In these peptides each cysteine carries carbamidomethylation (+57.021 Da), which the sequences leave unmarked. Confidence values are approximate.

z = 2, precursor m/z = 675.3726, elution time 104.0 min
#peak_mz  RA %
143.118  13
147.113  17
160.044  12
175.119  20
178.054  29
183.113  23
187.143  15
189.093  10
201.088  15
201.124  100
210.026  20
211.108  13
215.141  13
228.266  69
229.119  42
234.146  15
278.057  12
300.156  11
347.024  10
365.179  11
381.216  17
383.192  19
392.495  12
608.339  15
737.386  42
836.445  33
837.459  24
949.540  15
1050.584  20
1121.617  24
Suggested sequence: EVATLVENLFSK [0.99]
Mass error: +5.0 ppm | Explained intensity: 59% | Bonds covered: 9 of 11 | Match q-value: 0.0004 | Observed mass: 1348.731 Da
Peak labels:
m/z 147.113: y1
m/z 234.146: y2
m/z 381.216: y3
m/z 608.339: y5
m/z 737.386: y6
m/z 836.445: y7
m/z 949.540: y8
m/z 1050.584: y9
m/z 1121.617: y10
m/z 229.119: b2
m/z 300.156: b3
m/z 211.108: b2-H2O
m/z 383.192: b4-H2O
m/z 201.124: a2
m/z 187.143: int TL-CO
m/z 215.141: int TL

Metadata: Species of origin: Temnothorax nylanderi. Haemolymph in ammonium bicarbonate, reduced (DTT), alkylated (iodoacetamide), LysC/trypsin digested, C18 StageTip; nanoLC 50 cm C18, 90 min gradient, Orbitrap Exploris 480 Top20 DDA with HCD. Proteolysis: trypsin. Fragmentation | HCD.